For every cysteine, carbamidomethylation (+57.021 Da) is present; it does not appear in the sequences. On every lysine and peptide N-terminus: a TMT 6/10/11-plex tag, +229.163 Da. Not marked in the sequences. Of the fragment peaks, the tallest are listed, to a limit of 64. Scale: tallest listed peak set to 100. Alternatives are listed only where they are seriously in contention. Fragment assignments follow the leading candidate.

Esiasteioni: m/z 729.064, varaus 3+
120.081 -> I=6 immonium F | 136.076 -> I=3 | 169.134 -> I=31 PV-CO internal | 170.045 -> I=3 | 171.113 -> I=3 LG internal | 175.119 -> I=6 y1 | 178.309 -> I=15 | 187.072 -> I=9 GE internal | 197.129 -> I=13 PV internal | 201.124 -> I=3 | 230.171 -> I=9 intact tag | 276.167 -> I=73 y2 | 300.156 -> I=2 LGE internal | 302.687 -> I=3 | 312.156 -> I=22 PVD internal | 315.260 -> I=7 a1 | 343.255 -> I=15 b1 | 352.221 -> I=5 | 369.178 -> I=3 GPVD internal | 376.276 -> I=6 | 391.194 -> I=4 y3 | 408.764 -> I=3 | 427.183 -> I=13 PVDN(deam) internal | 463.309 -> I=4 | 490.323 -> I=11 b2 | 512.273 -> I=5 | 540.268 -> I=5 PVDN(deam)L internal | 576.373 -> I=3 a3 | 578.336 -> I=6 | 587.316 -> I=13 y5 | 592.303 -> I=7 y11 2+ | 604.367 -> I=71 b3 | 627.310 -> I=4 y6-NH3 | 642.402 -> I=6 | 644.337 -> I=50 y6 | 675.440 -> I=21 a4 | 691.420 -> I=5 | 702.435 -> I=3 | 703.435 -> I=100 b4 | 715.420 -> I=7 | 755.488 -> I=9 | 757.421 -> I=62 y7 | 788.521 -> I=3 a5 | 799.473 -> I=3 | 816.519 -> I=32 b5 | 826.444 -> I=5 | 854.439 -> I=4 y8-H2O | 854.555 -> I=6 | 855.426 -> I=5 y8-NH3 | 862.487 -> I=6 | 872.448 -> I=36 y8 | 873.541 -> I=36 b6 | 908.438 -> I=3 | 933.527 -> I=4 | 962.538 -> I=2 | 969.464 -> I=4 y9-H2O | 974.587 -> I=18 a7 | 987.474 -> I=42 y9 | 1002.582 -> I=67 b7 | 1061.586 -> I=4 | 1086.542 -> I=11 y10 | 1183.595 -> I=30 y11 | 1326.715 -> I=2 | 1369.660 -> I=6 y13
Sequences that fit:
* IFNVLGEPVDN(deam)LGPVDTR | 99%
PTMs: deamidation on N11
Calculated mass: 2184.1629 Da
Backbone bonds with an ion: 16 of 17
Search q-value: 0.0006

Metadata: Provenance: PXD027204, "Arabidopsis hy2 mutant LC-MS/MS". The sample was sourced from Arabidopsis thaliana. Cleaved with trypsin. Spectra were recorded on Orbitrap Fusion Lumos using HCD fragmentation.